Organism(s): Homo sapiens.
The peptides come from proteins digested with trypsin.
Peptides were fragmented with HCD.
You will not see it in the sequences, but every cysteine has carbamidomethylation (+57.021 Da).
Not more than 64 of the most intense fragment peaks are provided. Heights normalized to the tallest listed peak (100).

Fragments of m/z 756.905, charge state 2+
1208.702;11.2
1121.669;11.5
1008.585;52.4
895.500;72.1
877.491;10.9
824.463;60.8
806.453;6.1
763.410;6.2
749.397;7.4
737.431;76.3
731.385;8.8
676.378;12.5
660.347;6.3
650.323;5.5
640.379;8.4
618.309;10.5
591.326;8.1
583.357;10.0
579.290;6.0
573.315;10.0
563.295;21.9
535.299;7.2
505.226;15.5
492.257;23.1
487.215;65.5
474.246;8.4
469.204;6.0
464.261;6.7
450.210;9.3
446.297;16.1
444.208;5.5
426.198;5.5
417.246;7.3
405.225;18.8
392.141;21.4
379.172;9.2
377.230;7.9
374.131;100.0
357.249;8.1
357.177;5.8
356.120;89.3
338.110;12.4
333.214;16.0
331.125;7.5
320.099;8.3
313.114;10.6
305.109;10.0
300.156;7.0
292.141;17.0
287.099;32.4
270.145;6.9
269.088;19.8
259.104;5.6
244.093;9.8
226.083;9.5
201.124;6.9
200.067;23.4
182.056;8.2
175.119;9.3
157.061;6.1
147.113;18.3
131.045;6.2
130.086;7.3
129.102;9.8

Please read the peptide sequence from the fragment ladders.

The precursor is at m/z 756.905, its charge is 2+, and its neutral mass is 1511.795 Da.

y ions read from the C-terminal end; the starting point is water plus a proton (19.018):
y1 147.113: +128.095 = K
y3 333.214: +186.101 = a gap consistent with S + V
y4 446.297: +113.083 = L/I
y5 583.357: +137.060 = H
y6 640.379: +57.022 = G
y7 737.431: +97.052 = P
y8 824.463: +87.032 = S
y9 895.500: +71.037 = A
y10 1008.585: +113.085 = L/I
y11 1121.669: +113.084 = L/I
y12 1208.702: +87.033 = S
Delta mass, final y ion to intact peptide (MH+): 304.10 = residues not identified by this step

From a start of one proton (1.007), the b ions read from the N-terminal end:
b1 131.045: +130.038 = S with the terminal +43.01
b3 305.109: +174.064 = maybe S + S
b4 392.141: +87.032 = S
b5 505.226: +113.085 = L/I
b6 618.309: +113.083 = L/I

Reading, N- to C-terminus: (+43.01)-S(174.064 Da)SLLASPGHL(186.101 Da)K (unresolved stretches are given as masses). L = Leu or Ile.

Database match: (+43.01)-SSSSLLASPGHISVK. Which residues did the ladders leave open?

Gap 174.064 -> SS (174.064)
Gap 186.101 -> SV (186.100)
Whole peptide: calculated 1511.794 Da, measured 1511.795.

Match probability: 0.99
Ion assignments: b4-H2O = 374.13 | y7 = 737.43 | y9 = 895.50 | b5-H2O = 487.22 | y8 = 824.46 | y10 = 1008.59 | b3-H2O = 287.10 | b2-H2O = 200.07 | internal PGHIS = 492.26 | b4 = 392.14 | internal PGHI = 405.23 | y1 = 147.11 | internal PGH = 292.14 | y4 = 446.30 | y3 = 333.21 | b5 = 505.23 | y11 = 1121.67 | y12 = 1208.70 | y9-H2O = 877.49 | b6 = 618.31 | b3 = 305.11 | y5 = 583.36 | y1-H2O = 129.10 | internal SPGH = 379.17 | y6 = 640.38 | internal PGHISV = 591.33 | y1-NH3 = 130.09 | internal SL = 201.12 | b1 = 131.05 | y8-H2O = 806.45